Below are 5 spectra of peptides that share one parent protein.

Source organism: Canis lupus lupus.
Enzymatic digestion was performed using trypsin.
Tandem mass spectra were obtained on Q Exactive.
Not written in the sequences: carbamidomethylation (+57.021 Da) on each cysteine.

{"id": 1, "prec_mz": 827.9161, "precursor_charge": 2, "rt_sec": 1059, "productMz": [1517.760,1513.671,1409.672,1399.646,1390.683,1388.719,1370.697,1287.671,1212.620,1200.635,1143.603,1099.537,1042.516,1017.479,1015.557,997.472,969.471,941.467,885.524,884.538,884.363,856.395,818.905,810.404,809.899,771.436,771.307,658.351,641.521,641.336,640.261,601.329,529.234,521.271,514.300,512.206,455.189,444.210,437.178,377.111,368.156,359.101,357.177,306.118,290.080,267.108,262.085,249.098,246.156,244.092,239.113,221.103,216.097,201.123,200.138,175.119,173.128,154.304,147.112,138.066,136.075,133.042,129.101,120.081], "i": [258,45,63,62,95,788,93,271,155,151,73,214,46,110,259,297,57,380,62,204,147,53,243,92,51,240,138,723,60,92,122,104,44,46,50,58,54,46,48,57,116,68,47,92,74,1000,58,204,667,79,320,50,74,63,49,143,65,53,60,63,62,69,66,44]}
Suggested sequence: HETSGQMLLPLSDAR
Confidence: 0.99
Explained peaks: int LS-CO = 173.13 | y1 = 175.12 | int LS = 201.12 | a2 = 239.11 | y2 = 246.16 | b2-H2O = 249.10 | b2 = 267.11 | b3 = 368.16 | b4-H2O = 437.18 | b4 = 455.19 | b5 = 512.21 | b6 = 640.26 | y6 = 658.35 | b7 = 771.31 | y7 = 771.44 | precursor-H2O(2+) = 818.91 | b9 = 997.47 | y9 = 1015.56 | y11 = 1200.64 | y12 = 1287.67 | y13-H2O = 1370.70 | y13 = 1388.72 | b13 = 1409.67 | y14 = 1517.76

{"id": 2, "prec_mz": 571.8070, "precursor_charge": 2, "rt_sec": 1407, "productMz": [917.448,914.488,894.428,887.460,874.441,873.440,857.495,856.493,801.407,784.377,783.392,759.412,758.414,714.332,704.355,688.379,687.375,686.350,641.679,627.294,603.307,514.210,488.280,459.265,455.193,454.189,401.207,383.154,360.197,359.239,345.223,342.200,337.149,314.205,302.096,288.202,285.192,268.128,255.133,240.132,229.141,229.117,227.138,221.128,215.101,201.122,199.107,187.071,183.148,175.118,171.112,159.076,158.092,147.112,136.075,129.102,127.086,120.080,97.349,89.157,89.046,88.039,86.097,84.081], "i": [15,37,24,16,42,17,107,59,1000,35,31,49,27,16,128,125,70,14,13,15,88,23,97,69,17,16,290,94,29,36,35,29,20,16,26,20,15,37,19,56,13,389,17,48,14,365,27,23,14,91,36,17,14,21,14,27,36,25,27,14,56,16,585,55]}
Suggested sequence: DLIPTDEALR
Confidence: 0.99
Explained peaks: imm L/I = 86.10 | a1 = 88.04 | y1-NH3 = 158.09 | int PT-CO = 171.11 | y1 = 175.12 | int PT = 199.11 | a2 = 201.12 | b2 = 229.12 | y2 = 288.20 | a3 = 314.21 | b3 = 342.20 | y3 = 359.24 | y7(2+) = 401.21 | y4 = 488.28 | int PTDEA = 514.21 | y5 = 603.31 | int PTDEAL = 627.29 | y6-H2O = 686.35 | y6 = 704.36 | y7-H2O = 783.39 | y7 = 801.41 | y8 = 914.49

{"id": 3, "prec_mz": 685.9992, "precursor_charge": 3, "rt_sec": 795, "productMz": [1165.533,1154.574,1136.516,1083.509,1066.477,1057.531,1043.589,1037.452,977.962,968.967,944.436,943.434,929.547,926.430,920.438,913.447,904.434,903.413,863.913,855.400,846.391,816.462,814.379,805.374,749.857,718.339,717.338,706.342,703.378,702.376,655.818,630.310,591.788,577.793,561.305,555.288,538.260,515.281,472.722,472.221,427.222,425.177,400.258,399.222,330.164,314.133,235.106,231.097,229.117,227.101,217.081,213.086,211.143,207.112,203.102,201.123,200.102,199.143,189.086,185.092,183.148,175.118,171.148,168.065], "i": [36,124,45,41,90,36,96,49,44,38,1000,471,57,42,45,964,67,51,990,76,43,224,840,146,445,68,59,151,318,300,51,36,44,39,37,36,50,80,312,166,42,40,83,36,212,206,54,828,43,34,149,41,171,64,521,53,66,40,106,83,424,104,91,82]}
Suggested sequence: TEVVESTQVYTEEETRR
Confidence: 0.99
Explained peaks: int VV-CO = 171.15 | y1 = 175.12 | int ST = 189.09 | int VV = 199.14 | int EV-CO = 201.12 | a2 = 203.10 | b2-H2O = 213.09 | int ES = 217.08 | int EV = 229.12 | b2 = 231.10 | b3 = 330.16 | y4 = 561.31 | y9(2+) = 591.79 | y10(2+) = 655.82 | y11(2+) = 706.34 | y12(2+) = 749.86 | y13-H2O(2+) = 805.37 | y13(2+) = 814.38 | y14-NH3(2+) = 855.40 | y14(2+) = 863.91 | y7-NH3 = 903.41 | y15-H2O(2+) = 904.43 | y15(2+) = 913.45 | y7 = 920.44 | y16-H2O(2+) = 968.97 | y16(2+) = 977.96 | y8-NH3 = 1066.48 | y8 = 1083.51

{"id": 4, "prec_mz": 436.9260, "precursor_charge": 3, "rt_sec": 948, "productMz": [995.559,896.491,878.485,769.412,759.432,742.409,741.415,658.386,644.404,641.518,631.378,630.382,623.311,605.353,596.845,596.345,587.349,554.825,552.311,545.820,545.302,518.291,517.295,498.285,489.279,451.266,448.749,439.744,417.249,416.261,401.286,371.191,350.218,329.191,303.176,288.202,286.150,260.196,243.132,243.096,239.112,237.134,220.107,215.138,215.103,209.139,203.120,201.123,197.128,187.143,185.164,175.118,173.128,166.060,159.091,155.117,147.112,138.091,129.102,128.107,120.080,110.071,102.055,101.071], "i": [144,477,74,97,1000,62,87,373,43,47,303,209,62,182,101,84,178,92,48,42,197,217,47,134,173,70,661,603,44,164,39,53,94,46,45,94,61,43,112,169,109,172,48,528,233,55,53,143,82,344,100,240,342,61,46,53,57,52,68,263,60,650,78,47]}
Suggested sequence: VTLVHTLEIQR
Confidence: 0.99
Explained peaks: imm Q = 101.07 | imm E = 102.06 | imm H = 110.07 | a2 = 173.13 | y1 = 175.12 | int TL-CO = 187.14 | int TL-H2O = 197.13 | b2 = 201.12 | int VH-CO = 209.14 | int TL = 215.14 | int VH = 237.13 | int HT = 239.11 | int LE = 243.13 | y2-NH3 = 286.15 | y2 = 303.18 | int LVH = 350.22 | int EIQ = 371.19 | y3 = 416.26 | y7-H2O(2+) = 439.74 | y7(2+) = 448.75 | int TLVH = 451.27 | y8-H2O(2+) = 489.28 | y8(2+) = 498.29 | y4 = 545.30 | y9-H2O(2+) = 545.82 | y9(2+) = 554.83 | y10-H2O(2+) = 596.35 | y10-H2O(2+) isotope = 596.85 | y10(2+) = 605.35 | y5 = 658.39 | y6-H2O = 741.42 | y6-NH3 = 742.41 | y6 = 759.43 | y7-H2O = 878.49 | y7 = 896.49 | y8 = 995.56

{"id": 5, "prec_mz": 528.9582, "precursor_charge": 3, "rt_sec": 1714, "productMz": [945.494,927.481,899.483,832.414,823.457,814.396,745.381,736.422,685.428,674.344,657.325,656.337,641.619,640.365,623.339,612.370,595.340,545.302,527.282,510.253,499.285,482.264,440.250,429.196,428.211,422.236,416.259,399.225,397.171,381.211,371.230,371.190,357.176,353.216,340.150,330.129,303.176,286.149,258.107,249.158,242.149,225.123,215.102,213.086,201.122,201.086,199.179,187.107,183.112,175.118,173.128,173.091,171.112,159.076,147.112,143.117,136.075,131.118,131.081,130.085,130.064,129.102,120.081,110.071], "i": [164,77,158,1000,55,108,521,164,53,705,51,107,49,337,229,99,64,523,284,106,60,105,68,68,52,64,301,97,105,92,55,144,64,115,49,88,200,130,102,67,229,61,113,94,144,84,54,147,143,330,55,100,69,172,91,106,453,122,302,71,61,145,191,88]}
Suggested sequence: LQEVGILSAEELQR
Confidence: 0.99
Explained peaks: int SA-CO = 131.08 | int GI-CO = 143.12 | int SA = 159.08 | int GI = 171.11 | int AE-CO = 173.09 | int LS-CO = 173.13 | y1 = 175.12 | int LS-H2O = 183.11 | int AE = 201.09 | int LS = 201.12 | b2-NH3 = 225.12 | b2 = 242.15 | int QE = 258.11 | y2-NH3 = 286.15 | y2 = 303.18 | int AEE = 330.13 | int QEV = 357.18 | b3 = 371.19 | int GILS = 371.23 | int EVGI = 399.23 | y3 = 416.26 | a5 = 499.29 | b5-NH3 = 510.25 | b5 = 527.28 | y4 = 545.30 | a6 = 612.37 | b6-NH3 = 623.34 | b6 = 640.37 | y5-H2O = 656.34 | y5 = 674.34 | b7-NH3 = 736.42 | y6 = 745.38 | y7-H2O = 814.40 | b8-NH3 = 823.46 | y7 = 832.41 | y8-H2O = 927.48 | y8 = 945.49

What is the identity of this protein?
Plectin (PLEC, A0A8I3N0L9).